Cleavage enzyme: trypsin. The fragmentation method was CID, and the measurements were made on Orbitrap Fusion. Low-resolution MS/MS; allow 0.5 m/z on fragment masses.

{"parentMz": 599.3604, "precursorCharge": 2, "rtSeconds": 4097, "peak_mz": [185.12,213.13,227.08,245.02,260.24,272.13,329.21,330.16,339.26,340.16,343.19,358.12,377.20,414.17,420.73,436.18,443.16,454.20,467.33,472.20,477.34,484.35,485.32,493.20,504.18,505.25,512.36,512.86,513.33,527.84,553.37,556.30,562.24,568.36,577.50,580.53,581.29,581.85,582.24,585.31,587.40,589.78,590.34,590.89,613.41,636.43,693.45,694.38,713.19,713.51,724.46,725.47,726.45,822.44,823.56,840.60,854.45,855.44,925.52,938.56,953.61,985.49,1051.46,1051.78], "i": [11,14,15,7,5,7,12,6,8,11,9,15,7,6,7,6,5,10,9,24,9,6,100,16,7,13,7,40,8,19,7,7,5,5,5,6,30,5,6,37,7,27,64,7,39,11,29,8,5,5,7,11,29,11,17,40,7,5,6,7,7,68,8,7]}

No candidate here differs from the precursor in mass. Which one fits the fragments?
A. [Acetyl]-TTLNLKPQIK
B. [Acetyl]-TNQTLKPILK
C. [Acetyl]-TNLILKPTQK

A; [Acetyl]-TTLNLKPQIK. Number of matched b and y ions: 16 for A, 4 for B and 7 for C.

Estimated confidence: confident, 99%
Fragment ions: y4 485.32; prec-18^2 590.34; y7 840.60; y5 613.41; b5 585.31; y6 726.45; b4 472.20; y9^2 527.84; y7-17 823.56; b3 358.12; b2-18 227.08; b3-18 340.16; b4-18 454.20; y4-18 467.33; y8^2 477.34; b9 1051.46; y7^2 420.73; y8 953.61; b2 245.02; b8 938.56; b6 713.51; b5-17 568.36; y2 260.24